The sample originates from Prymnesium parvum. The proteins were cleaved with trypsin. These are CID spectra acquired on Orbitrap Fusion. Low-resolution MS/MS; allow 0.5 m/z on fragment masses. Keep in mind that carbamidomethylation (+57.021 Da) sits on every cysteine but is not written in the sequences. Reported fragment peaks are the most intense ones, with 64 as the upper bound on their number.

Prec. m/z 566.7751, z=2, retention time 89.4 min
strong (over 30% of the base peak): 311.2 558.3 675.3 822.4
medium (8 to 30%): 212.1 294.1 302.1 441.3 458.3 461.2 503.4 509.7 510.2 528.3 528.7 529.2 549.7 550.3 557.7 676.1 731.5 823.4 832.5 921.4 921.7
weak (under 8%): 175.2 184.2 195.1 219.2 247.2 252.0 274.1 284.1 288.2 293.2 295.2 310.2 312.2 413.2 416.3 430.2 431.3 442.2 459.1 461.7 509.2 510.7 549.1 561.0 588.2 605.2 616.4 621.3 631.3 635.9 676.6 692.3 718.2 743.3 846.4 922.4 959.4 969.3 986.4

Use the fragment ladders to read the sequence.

From precursor m/z 566.7751 and charge 2+, the neutral mass comes to 1131.536 Da.

y series, C-terminal end first, starting from the mass of water plus a proton (19.018):
y2 310.2: +291.2 = perhaps C(+57.02) + M, or K/Q + Y (order unknown)
y3 441.3: +131.1 = M
y4 528.3: +87.0 = S
y5 675.3: +147.0 = F
y6 822.4: +147.1 = F
y7 921.4: +99.0 = V
From the last y ion up to MH+: 211.1 = perhaps N + P (order unknown)

The b ladder begins at 1.007 (a proton) and is read from the N-terminus:
b2 212.1: +211.1 = perhaps N + P (order unknown)
b3 311.2: +99.1 = V
b4 458.3: +147.1 = F
b5 605.2: +146.9 = F
b6 692.3: +87.1 = S
b8 986.4: +294.1 = perhaps F + F, or F + M(+15.99), or M + Y, or M(+15.99) + M(+15.99) (order unknown)
From the last b ion up to MH+ less water: 128.1 = K/Q

Joining the ladders at b 986.4 and y 310.2: 163.0 = Y

The steps fix [211.1]VFFSMY(K/Q), where a mass stands for residues that they leave open.

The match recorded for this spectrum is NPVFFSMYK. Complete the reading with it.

- NP: calculated 211.096, observed 211.1
The whole peptide comes to 1131.542 Da, against 1131.536 measured.

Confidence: 99%
Fragment ions:
a2 184.2
b2-NH3 195.1
b2 212.1
b3-NH3 294.1
y2 310.2
b3 311.2
a4 430.2
y3 441.3
y3 13C 442.2
b4 458.3
b4 13C 459.1
y7^2 461.2
y8^2 509.7
y4 528.3
p-H2O^2 557.7
b5 605.2
y5 675.3
y5 13C 676.1
b6 692.3
y6 822.4
y7 921.4
b8-NH3 969.3
b8 986.4